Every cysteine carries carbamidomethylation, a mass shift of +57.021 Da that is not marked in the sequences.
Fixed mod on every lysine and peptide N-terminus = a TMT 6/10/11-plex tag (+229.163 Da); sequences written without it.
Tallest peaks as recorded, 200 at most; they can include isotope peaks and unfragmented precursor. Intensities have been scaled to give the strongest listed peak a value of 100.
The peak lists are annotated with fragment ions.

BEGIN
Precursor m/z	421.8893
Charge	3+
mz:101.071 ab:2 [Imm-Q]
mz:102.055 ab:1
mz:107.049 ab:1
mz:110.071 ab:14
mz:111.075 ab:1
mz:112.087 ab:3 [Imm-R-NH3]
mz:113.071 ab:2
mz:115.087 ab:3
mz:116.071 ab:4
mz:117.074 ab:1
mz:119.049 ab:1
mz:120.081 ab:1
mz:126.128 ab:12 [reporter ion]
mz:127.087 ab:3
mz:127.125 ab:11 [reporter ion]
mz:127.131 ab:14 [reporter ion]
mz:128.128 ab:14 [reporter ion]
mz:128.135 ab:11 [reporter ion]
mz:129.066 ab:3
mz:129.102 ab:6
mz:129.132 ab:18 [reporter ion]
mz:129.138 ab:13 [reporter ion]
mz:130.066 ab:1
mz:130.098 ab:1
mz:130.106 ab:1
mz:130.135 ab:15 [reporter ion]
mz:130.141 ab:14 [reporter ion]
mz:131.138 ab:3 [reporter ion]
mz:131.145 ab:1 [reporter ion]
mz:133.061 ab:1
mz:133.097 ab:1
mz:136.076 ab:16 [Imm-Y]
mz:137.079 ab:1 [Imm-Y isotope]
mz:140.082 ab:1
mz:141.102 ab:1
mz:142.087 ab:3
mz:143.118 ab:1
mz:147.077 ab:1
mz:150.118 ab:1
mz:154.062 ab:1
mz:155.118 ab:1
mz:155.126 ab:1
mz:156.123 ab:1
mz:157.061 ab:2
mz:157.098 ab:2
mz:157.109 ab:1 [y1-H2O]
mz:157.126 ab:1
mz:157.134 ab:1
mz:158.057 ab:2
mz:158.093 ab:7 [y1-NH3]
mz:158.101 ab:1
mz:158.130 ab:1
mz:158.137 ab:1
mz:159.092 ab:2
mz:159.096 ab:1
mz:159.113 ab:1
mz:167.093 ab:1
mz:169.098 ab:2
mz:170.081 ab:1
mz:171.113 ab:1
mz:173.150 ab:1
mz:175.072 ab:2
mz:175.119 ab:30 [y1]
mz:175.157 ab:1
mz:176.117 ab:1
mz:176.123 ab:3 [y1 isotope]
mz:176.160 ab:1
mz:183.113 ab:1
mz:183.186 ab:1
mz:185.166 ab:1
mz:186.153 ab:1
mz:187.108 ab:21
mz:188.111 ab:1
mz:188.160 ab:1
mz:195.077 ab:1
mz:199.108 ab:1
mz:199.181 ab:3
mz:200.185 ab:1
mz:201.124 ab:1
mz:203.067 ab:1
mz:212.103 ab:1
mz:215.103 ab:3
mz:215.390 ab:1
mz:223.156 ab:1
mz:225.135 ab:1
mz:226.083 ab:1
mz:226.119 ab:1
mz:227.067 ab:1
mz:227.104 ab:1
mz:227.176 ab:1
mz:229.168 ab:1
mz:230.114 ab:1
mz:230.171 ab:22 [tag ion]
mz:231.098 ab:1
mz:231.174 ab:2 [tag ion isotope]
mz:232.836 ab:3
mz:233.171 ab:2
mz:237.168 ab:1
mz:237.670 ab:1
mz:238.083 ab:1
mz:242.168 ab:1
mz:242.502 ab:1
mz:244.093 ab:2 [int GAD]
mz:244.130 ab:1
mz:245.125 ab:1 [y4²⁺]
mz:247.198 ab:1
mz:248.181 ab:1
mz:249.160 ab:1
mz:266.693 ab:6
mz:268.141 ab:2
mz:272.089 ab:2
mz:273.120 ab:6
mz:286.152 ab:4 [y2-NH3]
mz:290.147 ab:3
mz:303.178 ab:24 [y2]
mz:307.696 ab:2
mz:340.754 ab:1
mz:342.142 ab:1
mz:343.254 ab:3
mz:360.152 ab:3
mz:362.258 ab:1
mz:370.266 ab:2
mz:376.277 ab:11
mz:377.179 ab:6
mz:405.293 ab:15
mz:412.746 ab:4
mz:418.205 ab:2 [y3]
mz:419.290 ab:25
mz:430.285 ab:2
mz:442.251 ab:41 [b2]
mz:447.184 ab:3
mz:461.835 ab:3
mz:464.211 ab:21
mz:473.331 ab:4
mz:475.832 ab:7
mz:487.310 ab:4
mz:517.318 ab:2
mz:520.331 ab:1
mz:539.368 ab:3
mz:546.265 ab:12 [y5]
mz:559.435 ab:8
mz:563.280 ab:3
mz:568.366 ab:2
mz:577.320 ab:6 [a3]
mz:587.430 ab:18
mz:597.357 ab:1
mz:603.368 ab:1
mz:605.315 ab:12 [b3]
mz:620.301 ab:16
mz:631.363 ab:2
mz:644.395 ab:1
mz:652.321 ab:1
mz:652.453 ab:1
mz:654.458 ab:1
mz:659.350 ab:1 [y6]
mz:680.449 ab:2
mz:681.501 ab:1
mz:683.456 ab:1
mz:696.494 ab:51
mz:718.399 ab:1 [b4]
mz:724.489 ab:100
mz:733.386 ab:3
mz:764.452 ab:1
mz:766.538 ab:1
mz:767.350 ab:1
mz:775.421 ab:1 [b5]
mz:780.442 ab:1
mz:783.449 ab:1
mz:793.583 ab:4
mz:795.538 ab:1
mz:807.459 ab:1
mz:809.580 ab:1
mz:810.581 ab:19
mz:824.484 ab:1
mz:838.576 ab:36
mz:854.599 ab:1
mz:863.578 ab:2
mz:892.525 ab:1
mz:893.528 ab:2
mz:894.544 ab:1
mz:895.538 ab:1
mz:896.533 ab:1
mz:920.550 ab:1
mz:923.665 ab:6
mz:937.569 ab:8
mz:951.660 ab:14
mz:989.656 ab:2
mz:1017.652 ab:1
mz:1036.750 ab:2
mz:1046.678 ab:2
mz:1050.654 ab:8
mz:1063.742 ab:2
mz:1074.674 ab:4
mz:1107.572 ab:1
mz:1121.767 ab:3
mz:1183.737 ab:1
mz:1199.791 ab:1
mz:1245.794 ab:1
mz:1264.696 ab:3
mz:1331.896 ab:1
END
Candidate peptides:
- PDYLGADQR	confident, 99%
Modifications: only the fixed ones; Calculated mass: 1262.6458 Da; Precursor mass error: +0.2 ppm; Share of listed intensity explained: 34%; Bonds covered: 7 of 8; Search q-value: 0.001; Protein: 26S proteasome regulatory subunit 7 (PSMC2, P35998); Residues: 2-10; Measured neutral mass: 1262.646 Da; Order not shown by the fragments: P1-D2

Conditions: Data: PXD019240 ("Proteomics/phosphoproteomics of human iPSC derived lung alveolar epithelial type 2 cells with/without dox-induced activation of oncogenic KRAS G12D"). The sample under study is from Homo sapiens. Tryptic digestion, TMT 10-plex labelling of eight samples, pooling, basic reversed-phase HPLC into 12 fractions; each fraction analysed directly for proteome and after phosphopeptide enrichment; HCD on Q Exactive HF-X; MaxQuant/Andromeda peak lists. Conditions of this sample: strain: iPSC line with NKX2-1 GFP and SFTPC tdTomato reporters; material: iPSC-derived alveolar epithelial type 2 cells; genotype: doxycycline-inducible KRAS G12D in AAVS1; extract: whole proteome; tmt mix: doxycycline vs vehicle. Proteolytic enzyme: trypsin. Instrument used: Q Exactive HF-X. Fragment m/z values are singly charged equivalents where a charge could be assigned, and as recorded otherwise.